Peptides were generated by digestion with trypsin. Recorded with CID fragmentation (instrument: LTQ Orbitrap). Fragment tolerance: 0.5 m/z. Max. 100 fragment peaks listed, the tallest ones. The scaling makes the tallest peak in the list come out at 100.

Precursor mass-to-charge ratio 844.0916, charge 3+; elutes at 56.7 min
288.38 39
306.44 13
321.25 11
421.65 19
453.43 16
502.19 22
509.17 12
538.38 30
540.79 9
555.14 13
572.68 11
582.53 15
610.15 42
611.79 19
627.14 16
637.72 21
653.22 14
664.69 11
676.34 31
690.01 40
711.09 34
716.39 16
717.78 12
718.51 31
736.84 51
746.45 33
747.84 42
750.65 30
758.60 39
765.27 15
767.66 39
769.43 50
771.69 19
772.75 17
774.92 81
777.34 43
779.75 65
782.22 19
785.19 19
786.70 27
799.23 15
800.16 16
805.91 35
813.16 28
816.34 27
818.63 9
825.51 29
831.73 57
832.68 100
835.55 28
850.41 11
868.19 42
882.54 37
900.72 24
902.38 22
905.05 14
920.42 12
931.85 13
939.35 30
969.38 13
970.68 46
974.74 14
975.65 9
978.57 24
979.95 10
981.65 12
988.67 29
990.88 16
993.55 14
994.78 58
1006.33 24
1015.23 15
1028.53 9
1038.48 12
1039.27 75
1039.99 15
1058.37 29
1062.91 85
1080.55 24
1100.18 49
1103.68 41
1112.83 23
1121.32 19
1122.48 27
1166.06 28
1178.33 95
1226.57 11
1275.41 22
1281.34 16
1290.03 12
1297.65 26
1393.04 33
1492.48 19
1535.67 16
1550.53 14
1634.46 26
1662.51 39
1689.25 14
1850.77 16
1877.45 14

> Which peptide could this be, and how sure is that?
AGLFLAMQYPSEIAGITNAEFMR
P(correct): 99%

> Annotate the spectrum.
453.43,y3
582.53,y4
653.22,y5
868.19,y7
981.65,y8
1038.48,y9
611.79,y11++
676.34,y12++
1535.67,y14
979.95,y17++
1015.23,y18++
502.19,b5
831.73,b16++
882.54,b17++
939.35,b18++
1039.99,b20++
905.05,y16-H2O++
978.57,b9-NH3
711.09,b13++ or y13-H2O++

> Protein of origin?
Iron-regulated ABC transporter ATPase subunit SufC (C8U37_1126, A0A2T5IIU6), residues 80 to 102.

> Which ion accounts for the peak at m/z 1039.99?
The peak at m/z 1039.99 is assigned to b20++, which represents the first 20 residues (AGLFLAMQYPSEIAGITNAE), charge 2+.

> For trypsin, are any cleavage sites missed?
No site was missed.

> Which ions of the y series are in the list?
y3, y4, y5, y7, y8, y9, y11, y12, y14, y17 and y18.